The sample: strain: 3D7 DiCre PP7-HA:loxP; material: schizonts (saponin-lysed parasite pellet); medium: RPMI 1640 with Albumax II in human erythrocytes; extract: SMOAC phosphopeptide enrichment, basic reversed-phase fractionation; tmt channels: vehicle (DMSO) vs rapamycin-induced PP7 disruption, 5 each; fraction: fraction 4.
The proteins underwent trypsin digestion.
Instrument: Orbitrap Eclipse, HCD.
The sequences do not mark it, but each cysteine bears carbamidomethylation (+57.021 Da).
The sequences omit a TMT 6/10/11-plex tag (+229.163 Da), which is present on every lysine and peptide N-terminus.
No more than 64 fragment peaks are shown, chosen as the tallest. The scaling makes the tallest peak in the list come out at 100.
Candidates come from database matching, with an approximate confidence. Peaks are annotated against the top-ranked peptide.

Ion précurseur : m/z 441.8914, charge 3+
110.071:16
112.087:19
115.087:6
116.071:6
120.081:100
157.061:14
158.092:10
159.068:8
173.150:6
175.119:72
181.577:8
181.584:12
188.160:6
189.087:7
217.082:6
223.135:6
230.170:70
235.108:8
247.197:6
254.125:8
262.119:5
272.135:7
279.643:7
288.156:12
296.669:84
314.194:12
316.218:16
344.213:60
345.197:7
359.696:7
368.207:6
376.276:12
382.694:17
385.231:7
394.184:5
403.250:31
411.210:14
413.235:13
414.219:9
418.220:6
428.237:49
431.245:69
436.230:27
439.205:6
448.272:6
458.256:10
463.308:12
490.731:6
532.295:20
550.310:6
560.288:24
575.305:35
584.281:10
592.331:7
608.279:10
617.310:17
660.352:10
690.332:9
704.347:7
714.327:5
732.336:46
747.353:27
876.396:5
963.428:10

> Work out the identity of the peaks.
112.09 = immonium R-NH3, 120.08 = immonium F, 158.09 = y_1-NH3, 175.12 = y_1, 189.09 = internal SE-CO, 217.08 = internal SE, 223.14 = y_3 2+, 230.17 = whole tag, 262.12 = internal FN, 288.16 = y_4-NH3 2+, 296.67 = y_4 2+, 314.19 = y_2-NH3, 316.22 = a_1, 344.21 = b_1, 382.69 = y_6 2+, 403.25 = a_2, 413.24 = b_2-H2O, 414.22 = b_2-NH3, 418.22 = internal FNR, 428.24 = y_3-NH3, 431.25 = b_2, 490.73 = y_8 2+, 532.30 = a_3, 560.29 = b_3, 575.31 = y_4-NH3, 592.33 = y_4, 617.31 = b_4, 690.33 = y_5-NH3, 714.33 = b_5-H2O, 732.34 = b_5, 747.35 = y_6-NH3, 876.40 = y_7-NH3, 963.43 = y_8-NH3

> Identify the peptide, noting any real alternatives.
NSEGDFNRR (99%)

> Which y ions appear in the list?
y1, y3, y4, y6 and y8.

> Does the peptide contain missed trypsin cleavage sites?
missed=1; after R8.